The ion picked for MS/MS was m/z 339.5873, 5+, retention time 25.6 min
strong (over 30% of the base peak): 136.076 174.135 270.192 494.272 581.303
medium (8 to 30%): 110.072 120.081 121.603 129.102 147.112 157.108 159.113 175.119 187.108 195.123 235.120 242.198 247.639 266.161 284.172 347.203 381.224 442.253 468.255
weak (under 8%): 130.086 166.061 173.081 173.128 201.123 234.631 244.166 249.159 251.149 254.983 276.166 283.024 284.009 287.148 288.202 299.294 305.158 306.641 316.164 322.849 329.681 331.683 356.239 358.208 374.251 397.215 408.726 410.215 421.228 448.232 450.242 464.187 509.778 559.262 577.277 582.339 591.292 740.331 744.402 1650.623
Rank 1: RISQQHSIYISPHK [0.90]
Modifications: none | Precursor mass error: -3.5 ppm | Share of listed intensity explained: 30% | Cleavages seen: 6 of 13 | Species: Homo sapiens | Observed mass: 1692.900 Da
Peak labels: Imm-Y (136.08) | b2 (270.19) | y3 (381.22) | y1-H2O (129.10) | y4 (468.26) | y2 (284.17) | a2 (242.20) | Imm-H (110.07) | y1 (147.11) | y2-H2O (266.16) | y6 (744.40) | y1-NH3 (130.09) | y4-H2O (450.24) | b7-H2O 2+ (410.22) | y4 2+ (234.63)

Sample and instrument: Source species: Homo sapiens. Cleavage enzyme: trypsin. Fragmentation was done with HCD.